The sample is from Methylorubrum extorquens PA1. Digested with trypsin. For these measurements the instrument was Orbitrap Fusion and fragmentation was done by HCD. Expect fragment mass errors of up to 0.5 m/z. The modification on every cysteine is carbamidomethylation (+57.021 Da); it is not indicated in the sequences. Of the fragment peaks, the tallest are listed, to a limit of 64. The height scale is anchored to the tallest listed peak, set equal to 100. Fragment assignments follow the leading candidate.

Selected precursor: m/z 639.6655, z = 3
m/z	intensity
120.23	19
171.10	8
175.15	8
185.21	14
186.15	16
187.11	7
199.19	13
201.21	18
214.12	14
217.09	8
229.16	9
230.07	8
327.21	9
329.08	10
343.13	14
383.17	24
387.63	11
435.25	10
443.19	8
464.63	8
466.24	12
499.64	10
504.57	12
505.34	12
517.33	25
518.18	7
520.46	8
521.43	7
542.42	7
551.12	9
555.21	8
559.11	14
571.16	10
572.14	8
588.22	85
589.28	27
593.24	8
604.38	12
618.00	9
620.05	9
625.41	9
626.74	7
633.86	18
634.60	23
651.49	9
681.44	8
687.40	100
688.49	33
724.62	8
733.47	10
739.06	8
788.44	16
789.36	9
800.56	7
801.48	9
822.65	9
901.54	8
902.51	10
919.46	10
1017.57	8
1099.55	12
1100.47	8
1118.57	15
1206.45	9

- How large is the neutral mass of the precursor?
  The value is 1915.975 Da, the product of (m/z − 1.00728) and 3.

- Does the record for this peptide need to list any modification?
  Modifications to report: none.

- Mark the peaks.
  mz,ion
175.15,y1
517.33,y4
588.22,y5
687.40,y6
800.56,y7
229.16,b2
822.65,b15 2+
1099.55,b10-H2O
201.21,a2
788.44,b7 or y14 2+
901.54,y8 or b8
518.18,y4 M+1
589.28,y5 M+1
688.49,y6 M+1
1100.47,b10-H2O M+1

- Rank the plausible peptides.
    MPIYEPGLDTLVAENVR 99%

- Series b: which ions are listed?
  b2 and b15.

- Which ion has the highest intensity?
  What appears at m/z 687.40 is y6, namely the last 6 residues (VAENVR), charge 1+.

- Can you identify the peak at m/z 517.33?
  The ion y4 accounts for m/z 517.33: the last 4 residues (ENVR), charge 1+.

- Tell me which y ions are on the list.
  y1, y4, y5, y6 and y7.